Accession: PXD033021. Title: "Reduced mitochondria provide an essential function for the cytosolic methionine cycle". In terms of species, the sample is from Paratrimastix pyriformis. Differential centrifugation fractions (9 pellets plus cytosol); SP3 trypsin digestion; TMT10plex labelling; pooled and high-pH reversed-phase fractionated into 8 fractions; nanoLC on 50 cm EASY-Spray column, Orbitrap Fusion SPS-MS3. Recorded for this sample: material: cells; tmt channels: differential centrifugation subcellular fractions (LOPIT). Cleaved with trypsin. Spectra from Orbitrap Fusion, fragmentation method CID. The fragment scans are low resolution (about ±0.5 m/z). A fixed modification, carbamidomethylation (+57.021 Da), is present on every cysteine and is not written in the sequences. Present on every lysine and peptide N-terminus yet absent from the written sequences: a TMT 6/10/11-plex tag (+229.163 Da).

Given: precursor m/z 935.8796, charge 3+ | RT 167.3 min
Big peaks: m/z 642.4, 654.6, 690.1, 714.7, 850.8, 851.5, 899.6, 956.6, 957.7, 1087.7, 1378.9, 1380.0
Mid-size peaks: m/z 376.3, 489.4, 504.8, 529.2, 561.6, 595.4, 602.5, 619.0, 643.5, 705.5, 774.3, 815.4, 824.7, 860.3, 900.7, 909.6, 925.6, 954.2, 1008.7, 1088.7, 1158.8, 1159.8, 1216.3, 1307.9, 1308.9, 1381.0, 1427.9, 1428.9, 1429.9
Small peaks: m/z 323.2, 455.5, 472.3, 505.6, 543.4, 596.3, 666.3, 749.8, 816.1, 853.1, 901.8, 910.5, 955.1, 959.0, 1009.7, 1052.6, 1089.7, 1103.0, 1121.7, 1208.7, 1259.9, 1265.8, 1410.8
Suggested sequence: AELVPGLVLDAAPATAMGPEAILK
Assignment confidence: confident
Chemical formula: C122[13C]8H219N27[15N]2O36S; Error: +1.5 ppm; Explained intensity: 71%; Protein match: 6-deoxyerythronolide-B synthase EryA1 (PAPYR_2110, A0ABQ8UUU9); Position in protein: 5015-5038; Taxon: Paratrimastix pyriformis; Observed mass: 2804.617 Da
Peak labels:
376.3 → y1
489.4 → y2
602.5 → y3
899.6 → y6
956.6 → y7
1087.7 → y8
1158.8 → y9
1427.9 → y12
714.7 → y12 2+
543.4 → b3
642.4 → b4
909.6 → b7
1008.7 → b8
1121.7 → b9
619.0 → b10 2+
1307.9 → b11
654.6 → b11 2+
1378.9 → b12
690.1 → b12 2+
824.7 → b15 2+
860.3 → b16 2+
925.6 → b17 2+
954.2 → b18 2+
472.3 → y2-NH3
1410.8 → y12-NH3
705.5 → y12-H2O 2+
643.5 → b4 13C
900.7 → y6 13C
910.5 → b7 13C
957.7 → y7 13C
1009.7 → b8 13C
1088.7 → y8 13C
1308.9 → b11 13C
1380.0 → b12 13C
1428.9 → y12 13C